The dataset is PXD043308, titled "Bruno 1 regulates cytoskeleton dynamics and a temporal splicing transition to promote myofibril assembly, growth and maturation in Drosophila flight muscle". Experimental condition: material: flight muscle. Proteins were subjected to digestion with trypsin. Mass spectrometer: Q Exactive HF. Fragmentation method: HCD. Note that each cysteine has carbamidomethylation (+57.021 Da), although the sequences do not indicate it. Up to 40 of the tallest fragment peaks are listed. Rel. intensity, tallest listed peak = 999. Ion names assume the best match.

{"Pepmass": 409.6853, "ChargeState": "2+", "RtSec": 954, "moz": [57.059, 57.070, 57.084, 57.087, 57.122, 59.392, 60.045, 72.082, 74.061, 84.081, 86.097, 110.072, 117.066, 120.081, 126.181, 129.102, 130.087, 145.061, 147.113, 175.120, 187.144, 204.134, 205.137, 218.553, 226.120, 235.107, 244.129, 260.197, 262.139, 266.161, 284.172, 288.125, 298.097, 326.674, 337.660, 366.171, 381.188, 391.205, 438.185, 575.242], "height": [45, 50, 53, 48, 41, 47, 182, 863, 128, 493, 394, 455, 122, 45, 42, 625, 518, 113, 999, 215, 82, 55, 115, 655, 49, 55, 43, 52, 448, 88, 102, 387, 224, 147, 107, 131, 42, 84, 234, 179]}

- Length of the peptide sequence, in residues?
  7 residues.

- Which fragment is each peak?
  60.05 -> a1, 72.08 -> V immonium, 84.08 -> K-NH3 immonium, 110.07 -> H immonium, 117.07 -> a2, 129.10 -> y1-H2O, 130.09 -> y1-NH3, 145.06 -> b2, 147.11 -> y1, 226.12 -> b3-H2O, 244.13 -> b3, 288.13 -> y4(2+), 298.10 -> int(HC), 337.66 -> y5(2+), 366.17 -> y6(2+), 381.19 -> b4, 438.19 -> y3, 575.24 -> y4

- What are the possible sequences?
  #1 SGVHCMK | 99%

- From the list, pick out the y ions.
  y1, y3, y4, y5 and y6.

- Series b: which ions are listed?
  b2, b3 and b4.

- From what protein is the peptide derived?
  Profilin (chic, P25843), residues 85 to 91.